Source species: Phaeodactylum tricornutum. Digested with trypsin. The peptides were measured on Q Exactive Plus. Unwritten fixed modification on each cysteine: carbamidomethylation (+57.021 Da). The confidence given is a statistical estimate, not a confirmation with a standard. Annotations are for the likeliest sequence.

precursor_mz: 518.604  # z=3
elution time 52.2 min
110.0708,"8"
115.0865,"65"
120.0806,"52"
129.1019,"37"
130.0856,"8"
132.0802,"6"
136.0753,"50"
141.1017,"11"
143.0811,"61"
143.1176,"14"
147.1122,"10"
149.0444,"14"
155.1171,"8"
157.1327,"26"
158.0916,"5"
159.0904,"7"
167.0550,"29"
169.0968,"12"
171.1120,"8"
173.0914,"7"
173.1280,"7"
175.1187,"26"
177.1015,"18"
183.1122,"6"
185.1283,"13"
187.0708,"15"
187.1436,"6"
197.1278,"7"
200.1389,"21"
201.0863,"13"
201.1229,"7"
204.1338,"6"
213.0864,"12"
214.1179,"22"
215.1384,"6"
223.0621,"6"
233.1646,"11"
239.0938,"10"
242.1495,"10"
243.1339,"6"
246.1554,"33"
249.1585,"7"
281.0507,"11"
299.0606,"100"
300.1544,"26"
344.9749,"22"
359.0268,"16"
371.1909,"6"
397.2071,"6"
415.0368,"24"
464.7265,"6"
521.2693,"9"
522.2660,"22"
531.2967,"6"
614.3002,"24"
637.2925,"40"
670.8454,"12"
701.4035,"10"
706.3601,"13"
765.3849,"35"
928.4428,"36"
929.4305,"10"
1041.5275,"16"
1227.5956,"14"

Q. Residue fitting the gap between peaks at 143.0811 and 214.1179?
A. The observed gap, 71.0368, agrees with the residue mass of alanine (A), 71.0371.

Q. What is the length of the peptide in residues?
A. A total of 14 residues.

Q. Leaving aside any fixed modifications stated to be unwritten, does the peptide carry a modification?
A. No, none.

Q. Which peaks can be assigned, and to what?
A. 115.0865 [a2]; 120.0806 [Imm-F]; 136.0753 [Imm-Y]; 143.0811 [b2]; 143.1176 [LG-CO internal]; 157.1327 [AL-CO internal]; 158.0916 [y1-NH3]; 171.1120 [LG internal]; 173.0914 [EA-CO internal]; 175.1187 [y1]; 185.1283 [AL internal]; 187.0708 [GE internal]; 201.0863 [EA internal]; 214.1179 [b3]; 215.1384 [EL-CO internal]; 242.1495 [ALG internal]; 243.1339 [EL internal]; 246.1554 [y2]; 300.1544 [LGE internal]; 371.1909 [ALGE internal]; 464.7265 [y7²⁺]; 521.2693 [y8²⁺]; 522.2660 [y4]; 614.3002 [y10²⁺]; 637.2925 [y5]; 670.8454 [y11²⁺]; 706.3601 [y12²⁺]; 765.3849 [y6]; 928.4428 [y7]; 1041.5275 [y8]; 1227.5956 [y10]

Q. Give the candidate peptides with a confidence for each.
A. AAALGELYKDFEAR [0.99]

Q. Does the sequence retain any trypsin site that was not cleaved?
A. 1; cleavage was missed after K9.

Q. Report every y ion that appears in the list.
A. y1, y2, y4, y5, y6, y7, y8, y10, y11 and y12.

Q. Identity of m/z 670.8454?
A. Identity of m/z 670.8454: y11²⁺ - the last 11 residues (LGELYKDFEAR), charge 2+.